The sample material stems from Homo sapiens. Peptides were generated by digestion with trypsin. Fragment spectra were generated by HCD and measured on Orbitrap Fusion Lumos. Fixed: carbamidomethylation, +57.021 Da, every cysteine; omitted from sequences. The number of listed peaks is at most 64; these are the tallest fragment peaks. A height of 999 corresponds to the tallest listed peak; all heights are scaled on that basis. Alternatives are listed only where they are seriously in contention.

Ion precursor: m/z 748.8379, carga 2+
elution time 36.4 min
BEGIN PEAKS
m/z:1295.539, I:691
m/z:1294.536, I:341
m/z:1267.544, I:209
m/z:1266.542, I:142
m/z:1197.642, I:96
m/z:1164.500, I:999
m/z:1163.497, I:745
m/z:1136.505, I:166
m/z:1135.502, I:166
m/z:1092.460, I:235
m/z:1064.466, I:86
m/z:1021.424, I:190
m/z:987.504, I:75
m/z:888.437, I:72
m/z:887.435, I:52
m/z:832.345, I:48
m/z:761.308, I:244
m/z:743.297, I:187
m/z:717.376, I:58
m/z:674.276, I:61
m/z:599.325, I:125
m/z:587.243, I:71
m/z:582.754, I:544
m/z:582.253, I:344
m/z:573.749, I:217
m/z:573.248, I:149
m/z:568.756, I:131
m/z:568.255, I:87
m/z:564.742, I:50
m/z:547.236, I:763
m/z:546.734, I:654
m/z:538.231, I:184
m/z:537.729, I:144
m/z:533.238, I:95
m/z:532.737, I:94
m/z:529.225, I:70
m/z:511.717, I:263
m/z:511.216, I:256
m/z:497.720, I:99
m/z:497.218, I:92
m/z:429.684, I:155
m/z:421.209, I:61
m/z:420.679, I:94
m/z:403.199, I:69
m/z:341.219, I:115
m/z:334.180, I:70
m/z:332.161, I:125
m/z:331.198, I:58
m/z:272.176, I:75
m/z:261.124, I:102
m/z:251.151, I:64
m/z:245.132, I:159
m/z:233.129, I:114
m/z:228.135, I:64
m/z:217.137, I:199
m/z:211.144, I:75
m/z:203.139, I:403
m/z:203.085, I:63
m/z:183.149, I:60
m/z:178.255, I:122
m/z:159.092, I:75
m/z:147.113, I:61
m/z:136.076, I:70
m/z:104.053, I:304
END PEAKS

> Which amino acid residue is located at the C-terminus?
A = alanine.

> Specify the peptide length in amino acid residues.
It contains 14 residues.

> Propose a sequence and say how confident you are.
ADRDESSPYAAMLA - confident

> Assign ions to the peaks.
[(1164.500, "b11 iso1"), (547.236, "b10(2+) iso1"), (1163.497, "b11"), (546.734, "b10(2+)"), (203.139, "y2"), (582.253, "b11(2+)"), (1294.536, "b12"), (104.053, "M immonium"), (511.717, "b9(2+) iso1"), (511.216, "b9(2+)"), (761.308, "b7"), (1092.460, "b10"), (1267.544, "a12 iso1"), (217.137, "internal-ML-28"), (1021.424, "b9"), (743.297, "b7-18"), (538.231, "b10-18(2+) iso1"), (1136.505, "y11-18"), (1135.502, "a11"), (245.132, "internal-ML"), (429.684, "b8(2+)"), (573.248, "b11-18(2+)"), (537.729, "b10-18(2+)"), (1266.542, "a12"), (332.161, "internal-PYA"), (233.129, "internal-PY-28"), (261.124, "internal-PY"), (420.679, "b8-18(2+)"), (1064.466, "a10"), (587.243, "b5"), (334.180, "y3"), (136.076, "Y immonium"), (403.199, "internal-PYAA"), (203.085, "internal-AM"), (674.276, "b6")]

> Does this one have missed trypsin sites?
1, on the C-terminal side of R3.

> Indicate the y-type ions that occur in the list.
y2 and y3.